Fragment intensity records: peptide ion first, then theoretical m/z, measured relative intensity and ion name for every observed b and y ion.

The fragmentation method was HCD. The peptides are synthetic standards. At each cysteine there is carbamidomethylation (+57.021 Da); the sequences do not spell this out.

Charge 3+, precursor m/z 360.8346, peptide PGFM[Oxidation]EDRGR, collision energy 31
155.081 290 b2
175.119 627 y1
194.624 999 y3²⁺
232.140 207 y2
252.138 695 y4²⁺
302.150 96 b3
316.659 143 y5²⁺
388.242 167 y3
390.177 69 y6²⁺
449.185 39 b4
463.711 140 y7²⁺
492.222 760 y8²⁺
503.268 49 y4
632.311 36 y5

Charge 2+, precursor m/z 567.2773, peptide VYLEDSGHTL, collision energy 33
132.102 45 y1
233.150 34 y2
263.139 966 b2
370.208 207 y3
376.223 74 b3
427.230 85 y4
436.211 27 y8²⁺
514.262 281 y5
629.289 392 y6
758.332 617 y7
871.416 999 y8
1034.479 271 y9

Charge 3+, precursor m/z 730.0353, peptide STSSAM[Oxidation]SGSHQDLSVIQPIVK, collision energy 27
147.113 82 y1
189.087 607 b2
246.181 100 y2
276.119 18 b3
349.234 38 y6²⁺
363.151 28 b4
398.768 11 y7²⁺
434.188 48 b5
442.284 11 y8²⁺
456.318 485 y4
475.188 11 b10²⁺
498.826 15 y9²⁺
539.217 15 b11²⁺
581.224 23 b6
584.377 164 y5
596.730 95 b12²⁺
653.272 52 b13²⁺
688.898 70 y12²⁺
696.788 26 b14²⁺
697.461 426 y6
732.414 36 y13²⁺
746.323 16 b15²⁺
760.925 159 y14²⁺
796.529 200 y7
802.865 17 b16²⁺
804.441 367 y15²⁺
877.959 487 y16²⁺
883.561 390 y8
913.477 369 y17²⁺
956.993 490 y18²⁺
996.645 83 y9
1000.510 999 y19²⁺
1111.672 75 y10
1239.731 48 y11
1491.638 17 b15

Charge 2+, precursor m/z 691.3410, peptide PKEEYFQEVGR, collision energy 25
175.119 23 y1
226.155 999 b2
232.140 48 y2
331.209 45 y3
355.198 94 b3
460.251 39 y4
484.240 61 b4
578.767 16 y9²⁺
588.310 61 y5
642.815 254 y10²⁺
647.304 63 b5
735.378 124 y6
794.372 34 b6
898.442 131 y7
922.430 18 b7
1027.484 166 y8
1051.473 25 b8
1150.542 30 b9
1156.527 530 y9
1207.563 3 b10
1284.622 25 y10

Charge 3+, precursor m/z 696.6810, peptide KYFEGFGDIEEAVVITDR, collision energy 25
175.119 122 y1
290.146 91 y2
292.166 14 b2
302.177 55 y5²⁺
351.711 20 y6²⁺
387.229 17 y7²⁺
391.194 306 y3
439.234 23 b3
472.711 19 b8²⁺
504.278 701 y4
516.272 13 y9²⁺
529.253 20 b9²⁺
568.277 69 b4
593.774 94 b10²⁺
603.346 999 y5
625.298 24 b5
658.296 245 b11²⁺
693.814 377 b12²⁺
702.414 481 y6
743.348 200 b13²⁺
772.366 65 b6
773.452 248 y7
792.883 54 b14²⁺
902.494 177 y8
944.415 234 b8
1031.537 115 y9
1057.499 150 b9
1186.542 127 b10
1315.584 86 b11
1386.621 191 b12
1485.690 77 b13

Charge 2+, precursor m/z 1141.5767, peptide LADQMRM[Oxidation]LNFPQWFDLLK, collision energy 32
147.113 529 y1
260.197 608 y2
373.281 621 y3
428.214 99 b4
488.308 447 y4
559.254 162 b5
618.797 157 b10²⁺
635.376 381 y5
715.356 182 b6
731.352 175 b12²⁺
821.456 173 y6
824.392 192 b13²⁺
949.514 80 y7
955.440 166 b15²⁺
975.475 168 b8
992.003 257 y15²⁺
1011.982 92 b16²⁺
1046.567 800 y8
1068.524 92 b17²⁺
1089.518 396 b9
1193.635 181 y9
1236.586 999 b10
1307.678 86 y10
1461.698 214 b12
1647.777 90 b13

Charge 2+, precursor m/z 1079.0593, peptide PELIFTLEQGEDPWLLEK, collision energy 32
147.113 62 y1
227.103 699 b2
276.155 51 y2
340.187 999 b3
389.239 234 y3
453.271 325 b4
502.324 125 y4
600.339 133 b5
701.387 66 b6
785.456 958 y6
900.483 47 y7
943.513 37 b8
1086.547 225 y9
1214.605 64 y10
1343.648 208 y11
1372.663 45 b12
1456.732 125 y12
1557.780 241 y13
1704.848 203 y14

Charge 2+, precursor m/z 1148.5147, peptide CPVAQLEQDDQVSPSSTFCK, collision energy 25
147.113 23 y1
258.091 31 b2
307.143 127 y2
357.159 373 b3
428.196 249 b4
454.212 121 y3
555.260 144 y4
556.255 246 b5
642.292 87 y5
669.339 302 b6
729.324 36 y6
798.381 204 b7
826.376 998 y7
913.408 999 y8
926.440 134 b8
970.439 29 y17²⁺
1012.477 198 y9
1019.973 48 y18²⁺
1041.467 123 b9
1068.499 43 y19²⁺
1140.535 298 y10
1156.494 172 b10
1255.562 205 y11
1284.552 149 b11
1370.589 246 y12
1383.621 523 b12
1470.653 342 b13
1498.648 228 y13
1627.690 258 y14
1654.738 27 b15
1740.775 133 y15
1868.833 40 y16
1939.870 48 y17

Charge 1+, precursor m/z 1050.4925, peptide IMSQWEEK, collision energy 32
147.113 40 y1
245.132 245 b2
276.155 161 y2
405.198 245 y3
460.222 179 b4
591.277 999 y4
646.302 375 b5
719.336 271 y5
775.344 450 b6
806.368 946 y6
904.387 360 b7
937.408 181 y7

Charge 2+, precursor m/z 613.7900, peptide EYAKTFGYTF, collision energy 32
166.086 999 y1
267.134 760 y2
293.113 91 b2
364.150 27 b3
531.251 39 b9²⁺
593.293 36 b5
740.361 37 b6
797.383 54 b7
863.430 76 y7
934.467 166 y8
960.446 112 b8
1097.530 27 y9

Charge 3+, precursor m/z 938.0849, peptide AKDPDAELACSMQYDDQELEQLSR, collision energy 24
175.119 219 y1
200.139 100 b2
262.151 784 y2
315.166 216 b3
375.235 534 y3
456.227 53 b9²⁺
501.764 57 y8²⁺
503.294 680 y4
527.246 138 b5
536.242 57 b10²⁺
559.278 28 y9²⁺
579.758 108 b11²⁺
598.283 188 b6
616.791 27 y10²⁺
632.336 886 y5
645.279 119 b12²⁺
698.323 230 y11²⁺
709.308 342 b13²⁺
727.326 475 b7
745.420 943 y6
762.352 192 y12²⁺
790.840 247 b14²⁺
827.872 104 y13²⁺
840.410 602 b8
848.353 219 b15²⁺
871.388 87 y14²⁺
874.463 739 y7
905.867 185 b16²⁺
911.447 541 b9
951.404 231 y15²⁺
969.896 145 b17²⁺
986.922 181 y16²⁺
1002.521 327 y8
1034.417 250 b18²⁺
1043.464 106 y17²⁺
1071.478 317 b10
1090.959 151 b19²⁺
1117.548 498 y9
1155.480 118 b20²⁺
1158.510 206 b11
1219.510 99 b21²⁺
1232.575 999 y10
1249.544 73 y21²⁺
1276.052 79 b22²⁺
1289.550 305 b12
1319.568 37 b23²⁺
1395.639 847 y11
1417.609 244 b13
1523.697 246 y12
1580.672 65 b14
1654.738 38 y13
1695.699 33 b15
1741.770 65 y14
1810.726 34 b16

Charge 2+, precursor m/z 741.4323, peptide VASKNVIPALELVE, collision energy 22
148.060 189 y1
247.129 309 y2
360.213 57 y3
561.830 649 b11²⁺
599.351 155 b6
602.340 49 y5
618.372 999 b12²⁺
667.906 563 b13²⁺
712.435 863 b7
770.429 744 y7
883.513 98 y8
993.609 57 b10
1122.652 289 b11
1235.736 290 b12

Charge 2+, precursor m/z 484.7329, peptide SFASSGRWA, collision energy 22
235.108 565 b2
276.134 13 y2
288.648 2 y5²⁺
306.145 215 b3
332.164 9 y6²⁺
347.169 4 b7²⁺
367.683 35 y7²⁺
393.177 40 b4
440.209 14 b8²⁺
441.217 34 y8²⁺
480.209 9 b5
489.257 122 y4
576.289 210 y5
663.321 528 y6
693.331 23 b7
734.358 999 y7
879.411 5 b8
881.426 5 y8

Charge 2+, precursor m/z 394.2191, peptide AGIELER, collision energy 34
129.066 72 b2
175.119 434 y1
242.150 26 b3
304.162 110 y2
417.246 475 y3
546.288 999 y4
659.372 151 y5
716.394 339 y6